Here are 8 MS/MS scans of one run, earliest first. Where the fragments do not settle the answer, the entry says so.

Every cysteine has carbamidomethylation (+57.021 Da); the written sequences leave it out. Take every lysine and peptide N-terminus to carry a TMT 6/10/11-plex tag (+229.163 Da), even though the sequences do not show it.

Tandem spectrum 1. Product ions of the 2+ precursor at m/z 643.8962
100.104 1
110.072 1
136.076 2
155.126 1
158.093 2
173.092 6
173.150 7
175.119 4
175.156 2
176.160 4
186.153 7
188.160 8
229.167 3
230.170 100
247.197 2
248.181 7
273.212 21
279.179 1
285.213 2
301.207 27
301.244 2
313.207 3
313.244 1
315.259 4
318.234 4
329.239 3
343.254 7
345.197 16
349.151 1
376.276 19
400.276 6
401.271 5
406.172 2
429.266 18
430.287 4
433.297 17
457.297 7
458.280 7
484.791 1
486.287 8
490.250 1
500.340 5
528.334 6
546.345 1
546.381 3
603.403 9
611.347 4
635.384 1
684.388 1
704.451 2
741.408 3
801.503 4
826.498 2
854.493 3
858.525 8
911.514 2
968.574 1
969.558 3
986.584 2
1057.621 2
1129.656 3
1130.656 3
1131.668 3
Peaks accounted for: 376.276 = y1 +K, 433.297 = y2 +G, 546.381 = y3 +L, 603.403 = y4 +G, 704.451 = y5 +T, 801.503 = y6 +P, 858.525 = y7 +G, 986.584 = y8 +Q, 301.207 = b1 +A, 429.266 = b2 +Q, 486.287 = b3 +G, 684.388 = b5 +PT, 741.408 = b6 +G, 854.493 = b7 +L, 911.514 = b8 +G, 968.574 = y8-H2O, 969.558 = y8-NH3, 484.791 = y8-H2O++, 273.212 = a1, 401.271 = a2, 826.498 = a7, 635.384 = precursor-NH3++, 230.170 = cleaved tag
Best match: AQGPTGLGK (high, 99%)

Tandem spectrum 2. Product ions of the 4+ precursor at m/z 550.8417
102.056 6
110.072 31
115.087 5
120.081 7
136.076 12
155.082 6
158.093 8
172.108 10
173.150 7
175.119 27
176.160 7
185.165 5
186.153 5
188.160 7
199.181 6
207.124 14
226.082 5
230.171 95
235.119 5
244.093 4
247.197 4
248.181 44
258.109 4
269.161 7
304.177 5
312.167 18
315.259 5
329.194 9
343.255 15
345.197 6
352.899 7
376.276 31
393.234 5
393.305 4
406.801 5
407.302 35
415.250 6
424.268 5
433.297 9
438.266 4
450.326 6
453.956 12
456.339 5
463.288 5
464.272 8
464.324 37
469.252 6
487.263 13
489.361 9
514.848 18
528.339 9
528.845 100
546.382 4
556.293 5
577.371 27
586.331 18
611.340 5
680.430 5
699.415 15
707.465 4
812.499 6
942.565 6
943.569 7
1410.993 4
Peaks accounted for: 175.119 = y1 +R, 329.194 = y3 +PG, 487.263 = y5 +GT, 586.331 = y6 +V, 699.415 = y7 +I, 812.499 = y8 +I, 343.255 = b1 +L, 456.339 = b2 +L, 407.302 = b3++ +K, 464.324 = b4++ +N, 528.845 = b5++ +E, 577.371 = b6++ +P, 463.288 = b8+++ +PH, 158.093 = y1-NH3, 312.167 = y3-NH3, 469.252 = y5-H2O, 315.259 = a1, 155.082 = int PG, 207.124 = int PH-CO, 226.082 = int NE-H2O, 235.119 = int PH, 244.093 = int NE, 102.056 = immonium E, 110.072 = immonium H, 230.171 = cleaved tag
Best match: LLKNEPPHIIVGTPGR via the M+1 peak (high, 99%)

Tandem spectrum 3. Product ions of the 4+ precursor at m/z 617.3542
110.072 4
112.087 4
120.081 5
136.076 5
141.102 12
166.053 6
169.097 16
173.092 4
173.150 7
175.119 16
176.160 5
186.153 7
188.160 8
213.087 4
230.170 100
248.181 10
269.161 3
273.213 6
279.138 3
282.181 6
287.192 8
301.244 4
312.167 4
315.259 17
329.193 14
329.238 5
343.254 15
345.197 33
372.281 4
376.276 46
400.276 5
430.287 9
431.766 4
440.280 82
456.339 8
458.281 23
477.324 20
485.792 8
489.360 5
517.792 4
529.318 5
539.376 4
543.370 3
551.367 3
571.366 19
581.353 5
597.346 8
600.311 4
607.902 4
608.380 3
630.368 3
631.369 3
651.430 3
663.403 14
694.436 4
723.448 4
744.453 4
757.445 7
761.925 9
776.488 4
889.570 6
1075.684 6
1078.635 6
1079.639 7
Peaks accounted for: 175.119 = y1 +R, 329.193 = y3 +PG, 440.280 = y8++, 343.254 = b1 +I, 456.339 = b2 +L, 312.167 = y3-NH3, 581.353 = y5-NH3, 694.436 = y6-NH3, 431.766 = y8-NH3++, 539.376 = b3-CH4SO, 757.445 = b5-H2O, 315.259 = a1, 282.181 = int PAL, 551.367 = int PALLR, 112.087 = immonium R-NH3, 230.170 = cleaved tag
Best match: ILM[Oxidation]ATNRPDTLDPALLRPGR via the M+1 peak (fairly high, 85%)

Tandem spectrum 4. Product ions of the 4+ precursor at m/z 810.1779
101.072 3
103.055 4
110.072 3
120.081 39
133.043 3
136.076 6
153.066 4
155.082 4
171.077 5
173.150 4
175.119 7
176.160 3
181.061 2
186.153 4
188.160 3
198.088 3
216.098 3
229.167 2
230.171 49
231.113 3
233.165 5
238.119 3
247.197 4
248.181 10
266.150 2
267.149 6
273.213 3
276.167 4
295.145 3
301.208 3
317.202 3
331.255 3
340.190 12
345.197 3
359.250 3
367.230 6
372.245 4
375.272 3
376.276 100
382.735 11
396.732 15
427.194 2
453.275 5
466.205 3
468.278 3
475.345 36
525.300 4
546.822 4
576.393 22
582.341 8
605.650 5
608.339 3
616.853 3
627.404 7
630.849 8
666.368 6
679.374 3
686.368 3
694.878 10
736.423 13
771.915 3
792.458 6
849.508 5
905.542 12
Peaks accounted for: 376.276 = y1 +K, 475.345 = y2 +V, 576.393 = y3 +T, 736.423 = y4 +C, 849.508 = y5 +L, 367.230 = b1 +H, 468.278 = b2 +T, 525.300 = b3 +G, 679.374 = b5 +PG, 340.190 = b5++, 792.458 = b6 +I, 396.732 = b6++, 905.542 = b7 +L, 453.275 = b7++, 359.250 = y1-NH3, 155.082 = int GP, 198.088 = int TN-H2O, 216.098 = int TN, 267.149 = int FF-CO, 295.145 = int FF, 427.194 = int PGTNG, 101.072 = immonium Q, 110.072 = immonium H, 120.081 = immonium F, 133.043 = immonium C(cam), 230.171 = cleaved tag
Best match: HTGPGILSM[Oxidation]ANAGPGTNGSQFFLCTVK via the M+1 peak (low, 60%); or HTGPGILSM[Oxidation]ANAGPGTNGSQFFICTVK via the M+1 peak (very low, 20%)

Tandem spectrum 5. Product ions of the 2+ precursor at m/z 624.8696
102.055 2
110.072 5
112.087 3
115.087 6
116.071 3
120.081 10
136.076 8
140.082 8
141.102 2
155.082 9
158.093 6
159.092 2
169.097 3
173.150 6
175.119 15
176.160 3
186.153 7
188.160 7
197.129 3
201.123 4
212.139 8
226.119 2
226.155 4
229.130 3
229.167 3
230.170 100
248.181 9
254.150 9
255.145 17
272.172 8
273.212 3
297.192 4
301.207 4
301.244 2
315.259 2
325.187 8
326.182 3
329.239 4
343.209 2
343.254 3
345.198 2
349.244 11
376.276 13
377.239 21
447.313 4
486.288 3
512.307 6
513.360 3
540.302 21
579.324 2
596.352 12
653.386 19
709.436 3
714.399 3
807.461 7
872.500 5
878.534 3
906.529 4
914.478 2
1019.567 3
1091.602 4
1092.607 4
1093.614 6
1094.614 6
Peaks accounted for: 175.119 = y1 +R, 272.172 = y2 +P, 343.209 = y3 +A, 596.352 = y6 +PGV, 709.436 = y7 +L, 872.500 = y8 +Y, 377.239 = b1 +F, 540.302 = b2 +Y, 653.386 = b3 +L, 807.461 = b5 +PG, 906.529 = b6 +V, 158.093 = y1-NH3, 255.145 = y2-NH3, 326.182 = y3-NH3, 579.324 = y6-NH3, 349.244 = a1, 512.307 = a2, 878.534 = a6, 254.150 = int PGV, 325.187 = int PGVA, 112.087 = immonium R-NH3, 120.081 = immonium F, 136.076 = immonium Y, 230.170 = cleaved tag
Best match: FYLPGVAPR (high, 99%)

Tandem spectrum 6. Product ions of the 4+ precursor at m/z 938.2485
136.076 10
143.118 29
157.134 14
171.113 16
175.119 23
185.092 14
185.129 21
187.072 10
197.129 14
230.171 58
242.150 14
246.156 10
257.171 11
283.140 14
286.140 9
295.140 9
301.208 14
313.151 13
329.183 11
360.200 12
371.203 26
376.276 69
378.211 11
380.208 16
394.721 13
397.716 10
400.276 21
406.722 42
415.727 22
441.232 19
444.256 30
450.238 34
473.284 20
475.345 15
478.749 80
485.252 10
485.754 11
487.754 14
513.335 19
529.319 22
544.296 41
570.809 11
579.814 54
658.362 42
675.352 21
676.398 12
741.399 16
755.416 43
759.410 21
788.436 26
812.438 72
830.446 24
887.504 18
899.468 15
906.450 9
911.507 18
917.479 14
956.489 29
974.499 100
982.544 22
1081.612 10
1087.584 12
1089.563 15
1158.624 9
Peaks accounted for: 175.119 = y1 +R, 246.156 = y2 +A, 360.200 = y3 +N, 473.284 = y4 +L, 755.416 = y7 +PGQ, 378.211 = y7++, 812.438 = y8 +G, 406.722 = y8++, 911.507 = y9 +V, 982.544 = y10 +A, 1081.612 = y11 +V, 301.208 = b1 +A, 400.276 = b2 +V, 529.319 = b3 +E, 658.362 = b4 +E, 759.410 = b5 +T, 830.446 = b6 +A, 917.479 = b7 +S, 974.499 = b8 +G, 1087.584 = b9 +I, 1158.624 = b10 +A, 741.399 = b5-H2O, 899.468 = b7-H2O, 956.489 = b8-H2O, 143.118 = int GI-CO, 157.134 = int IA-CO, 171.113 = int GI, 185.092 = int PS, 185.129 = int IA, 187.072 = int GE, 242.150 = int QL, 283.140 = int PGQ, 286.140 = int LGD, 295.140 = int PSQ-H2O, 313.151 = int PSQ, 329.183 = int ASGI, 230.171 = cleaved tag
Best match: AVEETASGIALAGLGDSGELPSQGEVVAVGPGQLNAR via the M+1 peak (high, 99%)

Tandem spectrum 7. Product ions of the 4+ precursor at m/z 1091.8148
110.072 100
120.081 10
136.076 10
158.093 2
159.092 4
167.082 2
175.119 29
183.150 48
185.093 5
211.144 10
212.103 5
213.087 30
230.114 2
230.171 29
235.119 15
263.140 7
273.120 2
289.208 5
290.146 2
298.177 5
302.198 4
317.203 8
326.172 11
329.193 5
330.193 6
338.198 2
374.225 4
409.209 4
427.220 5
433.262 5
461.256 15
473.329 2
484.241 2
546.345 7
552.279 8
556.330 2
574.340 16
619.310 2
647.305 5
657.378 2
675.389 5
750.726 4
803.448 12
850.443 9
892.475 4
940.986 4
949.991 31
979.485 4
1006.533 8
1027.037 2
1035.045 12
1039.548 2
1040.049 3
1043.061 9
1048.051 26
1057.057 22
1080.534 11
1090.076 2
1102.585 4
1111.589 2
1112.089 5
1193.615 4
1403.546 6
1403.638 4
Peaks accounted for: 175.119 = y1 +R, 290.146 = y2 +D, 552.279 = y4 +YV, 850.443 = y7 +GQI, 979.485 = y8 +E, 1080.534 = y9 +T, 1193.615 = y10 +I, 317.203 = b1 +S, 374.225 = b2 +G, 461.256 = b3 +S, 574.340 = b4 +I, 675.389 = b5 +T, 803.448 = b6 +Q, 158.093 = y1-NH3, 273.120 = y2-NH3, 556.330 = b4-H2O, 657.378 = b5-H2O, 289.208 = a1, 433.262 = a3, 546.345 = a4, 183.150 = int PI-CO, 185.093 = int PD-CO, 211.144 = int PI, 212.103 = int PN, 213.087 = int PD, 230.114 = int TQ, 235.119 = int HP, 263.140 = int YV, 326.172 = int IPD, 427.220 = int PDLT, 484.241 = int PDLTG, 647.305 = int PDLTGY, 110.072 = immonium H, 120.081 = immonium F, 136.076 = immonium Y, 230.171 = cleaved tag
Best match: SGSITQFPILTM[Oxidation]PNDDITHPIPDLTGYITEGQIYVDR via the M+1 peak (medium, 75%)

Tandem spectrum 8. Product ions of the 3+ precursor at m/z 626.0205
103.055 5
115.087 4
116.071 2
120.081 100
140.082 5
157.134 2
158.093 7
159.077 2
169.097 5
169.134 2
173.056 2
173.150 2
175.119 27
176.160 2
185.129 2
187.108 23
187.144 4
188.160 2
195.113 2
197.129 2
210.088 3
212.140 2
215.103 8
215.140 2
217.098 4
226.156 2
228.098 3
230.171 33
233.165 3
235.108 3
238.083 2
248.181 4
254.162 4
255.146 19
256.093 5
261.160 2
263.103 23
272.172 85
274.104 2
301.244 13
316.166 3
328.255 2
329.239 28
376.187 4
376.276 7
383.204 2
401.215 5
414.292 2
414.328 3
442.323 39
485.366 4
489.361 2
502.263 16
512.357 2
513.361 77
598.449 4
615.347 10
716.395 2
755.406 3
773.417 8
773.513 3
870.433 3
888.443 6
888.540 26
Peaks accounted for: 175.119 = y1 +R, 272.172 = y2 +P, 401.215 = y3 +E, 502.263 = y4 +T, 615.347 = y5 +L, 716.395 = y6 +T, 773.417 = y7 +G, 888.443 = y8 +D, 329.239 = b1 +V, 442.323 = b2 +L, 513.361 = b3 +A, 773.513 = b5 +LF, 888.540 = b6 +D, 158.093 = y1-NH3, 254.162 = y2-H2O, 255.146 = y2-NH3, 383.204 = y3-H2O, 755.406 = y7-H2O, 870.433 = y8-H2O, 301.244 = a1, 414.328 = a2, 485.366 = a3, 157.134 = int LA-CO, 159.077 = int GT, 173.056 = int DG, 185.129 = int LA, 187.108 = int DV-CO, 187.144 = int TL-CO, 197.129 = int TL-H2O, 215.103 = int DV, 215.140 = int TL, 233.165 = int LF-CO, 235.108 = int FD-CO, 256.093 = int DGT-H2O, 261.160 = int LF, 263.103 = int FD, 274.104 = int DGT, 376.187 = int LFD, 120.081 = immonium F, 230.171 = cleaved tag
Best match: VLALFDVDGTLTEPR via the M+1 peak (high, 99%)

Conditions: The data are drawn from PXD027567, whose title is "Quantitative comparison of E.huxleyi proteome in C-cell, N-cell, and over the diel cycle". Origin (species): Emiliania huxleyi. Cleavage enzyme: trypsin. Note that the data were acquired on Q Exactive HF with HCD fragmentation.